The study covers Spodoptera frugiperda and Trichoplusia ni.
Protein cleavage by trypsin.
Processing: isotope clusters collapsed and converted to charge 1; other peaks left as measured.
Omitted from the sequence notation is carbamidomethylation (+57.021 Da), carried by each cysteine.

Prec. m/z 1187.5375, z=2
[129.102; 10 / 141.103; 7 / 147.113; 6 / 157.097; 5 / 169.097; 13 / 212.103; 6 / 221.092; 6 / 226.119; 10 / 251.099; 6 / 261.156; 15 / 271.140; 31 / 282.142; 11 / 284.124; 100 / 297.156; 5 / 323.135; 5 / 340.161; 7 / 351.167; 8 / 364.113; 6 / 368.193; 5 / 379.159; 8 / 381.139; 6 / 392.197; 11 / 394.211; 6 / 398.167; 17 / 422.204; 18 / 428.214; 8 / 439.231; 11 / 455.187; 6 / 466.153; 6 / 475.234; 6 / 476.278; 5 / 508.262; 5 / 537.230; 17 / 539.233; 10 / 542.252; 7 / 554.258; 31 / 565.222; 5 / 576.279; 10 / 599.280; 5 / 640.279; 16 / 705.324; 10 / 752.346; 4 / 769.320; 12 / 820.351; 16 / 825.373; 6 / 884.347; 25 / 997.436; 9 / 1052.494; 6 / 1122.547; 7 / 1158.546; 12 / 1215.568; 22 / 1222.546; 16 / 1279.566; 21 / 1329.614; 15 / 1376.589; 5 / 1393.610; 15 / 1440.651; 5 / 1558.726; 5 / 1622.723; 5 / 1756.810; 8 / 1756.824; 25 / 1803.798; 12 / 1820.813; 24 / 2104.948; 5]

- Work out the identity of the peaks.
    147.113 y1 +K
  261.156 y2 +N
  392.197 y3 +M
  539.233 y4 +M[+15.9949]
  640.279 y5 +T
  769.320 y6 +E
  884.347 y7 +D
  997.436 y8 +I
  1222.546 y10 +PQ
  1279.566 y11 +G
  1393.610 y12 +N
  1622.723 y14 +TQ
  1820.813 y16 +PT
  157.097 b2 +VG
  271.140 b3 +N
  368.193 b4 +P
  439.231 b5 +A
  554.258 b6 +D
  475.234 y4-CH4SO
  576.279 y5-CH4SO
  705.324 y6-CH4SO
  820.351 y7-CH4SO
  1158.546 y10-CH4SO
  1215.568 y11-CH4SO
  1329.614 y12-CH4SO
  1376.589 y12-NH3
  1558.726 y14-CH4SO
  1756.824 y16-CH4SO
  1803.798 y16-NH3
  351.167 b4-NH3
  422.204 b5-NH3
  537.230 b6-NH3
  129.102 a2
  141.103 internal PA-CO
  169.097 internal PA
  212.103 internal NP
  226.119 internal PQ
  284.124 internal PAD
  340.161 internal GNPA
  398.167 internal NPAD
  428.214 internal PTTQ
  599.280 internal PTTQNG

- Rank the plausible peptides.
  VGNPADPTTQNGPQIDETM[+15.9949]MNK
Estimated confidence: good
Alternative assignments: none

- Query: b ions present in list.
  b2, b3, b4, b5 and b6.

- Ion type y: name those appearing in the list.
  y1, y2, y3, y4, y5, y6, y7, y8, y10, y11, y12, y14 and y16.